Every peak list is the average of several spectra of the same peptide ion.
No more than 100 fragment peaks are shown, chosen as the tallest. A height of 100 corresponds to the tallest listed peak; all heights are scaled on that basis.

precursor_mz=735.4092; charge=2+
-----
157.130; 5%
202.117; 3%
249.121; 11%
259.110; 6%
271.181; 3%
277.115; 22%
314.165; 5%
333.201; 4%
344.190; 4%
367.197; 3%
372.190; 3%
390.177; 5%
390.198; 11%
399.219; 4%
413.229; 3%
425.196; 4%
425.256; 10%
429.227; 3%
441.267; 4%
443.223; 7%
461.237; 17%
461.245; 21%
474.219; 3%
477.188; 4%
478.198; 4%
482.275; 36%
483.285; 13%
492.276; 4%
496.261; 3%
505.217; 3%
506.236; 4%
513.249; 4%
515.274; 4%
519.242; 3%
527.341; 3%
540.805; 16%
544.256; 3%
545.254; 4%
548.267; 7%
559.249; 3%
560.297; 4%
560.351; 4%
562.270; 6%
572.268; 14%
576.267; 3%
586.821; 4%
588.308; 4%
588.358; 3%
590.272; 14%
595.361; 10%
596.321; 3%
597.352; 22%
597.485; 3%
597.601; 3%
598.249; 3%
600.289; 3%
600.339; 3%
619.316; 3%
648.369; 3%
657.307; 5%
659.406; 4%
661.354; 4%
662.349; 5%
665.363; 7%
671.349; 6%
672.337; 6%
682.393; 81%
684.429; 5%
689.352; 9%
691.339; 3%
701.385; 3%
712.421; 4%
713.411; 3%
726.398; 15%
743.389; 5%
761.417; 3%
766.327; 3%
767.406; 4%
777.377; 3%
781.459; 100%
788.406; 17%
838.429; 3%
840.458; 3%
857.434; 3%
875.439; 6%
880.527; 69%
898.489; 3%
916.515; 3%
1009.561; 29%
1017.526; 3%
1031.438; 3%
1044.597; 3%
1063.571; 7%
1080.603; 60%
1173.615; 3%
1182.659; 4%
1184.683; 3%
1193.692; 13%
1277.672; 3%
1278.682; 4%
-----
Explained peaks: a2 249.121; b2-H2O 259.110; b2 277.115; int IAE 314.165; b3-H2O 372.190; b3 390.198; int AEVV 399.219; int IAEV 413.229; y3 425.256; b4-H2O 443.223; b4 461.237; y4 482.275; y4 isotope 483.285; y10++ 540.805; b5-H2O 572.268; b5 590.272; y5 595.361; y11++ 597.352; a6 661.354; y6-NH3 665.363; y6 682.393; b6 689.352; precursor-H2O++ 726.398; y7 781.459; b7 788.406; b8-H2O 857.434; b8 875.439; y8 880.527; y9 1009.561; y10-NH3 1063.571; y10 1080.603; y11 1193.692; b12-H2O 1277.672
Proposed sequence: EFIAEVVSIGHLR 99%
Modified residues: none | Elemental formula: C67H108N18O19 | Matched intensity: 71% | Order not fixed by the main ion series: E1-F2, H11-R13

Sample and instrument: The sample derives from Zea mays. Fragmentation = CID.